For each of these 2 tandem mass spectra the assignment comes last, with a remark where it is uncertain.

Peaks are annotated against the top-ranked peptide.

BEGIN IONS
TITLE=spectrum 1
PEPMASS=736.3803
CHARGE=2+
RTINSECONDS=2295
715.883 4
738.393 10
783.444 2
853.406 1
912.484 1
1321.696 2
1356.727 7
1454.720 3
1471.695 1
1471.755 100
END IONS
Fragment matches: 1356.727 is y11+, 783.444 is y6-NH3+, 912.484 is y7-NH3+, 1471.755 is precursor+
Top hit: DNAELENLIRER
Conf.: 60%

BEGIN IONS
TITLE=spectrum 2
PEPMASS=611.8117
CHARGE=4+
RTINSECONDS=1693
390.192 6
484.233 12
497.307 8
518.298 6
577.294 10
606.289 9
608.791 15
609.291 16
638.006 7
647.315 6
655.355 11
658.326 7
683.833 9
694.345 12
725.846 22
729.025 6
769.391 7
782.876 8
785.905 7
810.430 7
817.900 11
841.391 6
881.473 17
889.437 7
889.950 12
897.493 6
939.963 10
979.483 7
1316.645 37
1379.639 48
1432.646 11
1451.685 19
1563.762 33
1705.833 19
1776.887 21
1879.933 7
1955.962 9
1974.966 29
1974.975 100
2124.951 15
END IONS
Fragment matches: 390.192 is y3+, 518.298 is y4+, 655.355 is y5+, 769.391 is y6+, 897.493 is y7+, 608.791 is y10++, 1379.639 is y11+, 725.846 is y12++, 484.233 is y12+++, 1563.762 is y13+, 817.900 is y14++, 1705.833 is y15+, 1776.887 is y16+, 1974.966 is y18+, 810.430 is b8+, 881.473 is b9+, 1432.646 is y12-H2O+, 785.905 is y14-CH4SO++, 979.483 is y18-NH3++, 609.291 is y10++ isotope
Top hit: IINEPTAAALAYGM[Oxidation]DKNHKDQK
Conf.: 99%
Modifications: oxidation on M14
Theoretical neutral mass: 2443.2166 Da
Protein: Chaperone protein DnaK (dnaK, A0A3M7LBM4)

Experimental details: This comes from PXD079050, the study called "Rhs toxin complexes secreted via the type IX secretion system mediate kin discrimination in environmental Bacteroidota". Taxon: Chryseobacterium nematophagum. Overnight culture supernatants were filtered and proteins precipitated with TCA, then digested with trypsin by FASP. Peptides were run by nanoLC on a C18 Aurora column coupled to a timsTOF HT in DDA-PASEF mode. Recorded for this sample: material: culture supernatant (secreted proteins); genotype: wild type; time: overnight culture; extract: TCA precipitation. Peptides were generated by digestion with trypsin. Data acquired on timsTOF HT.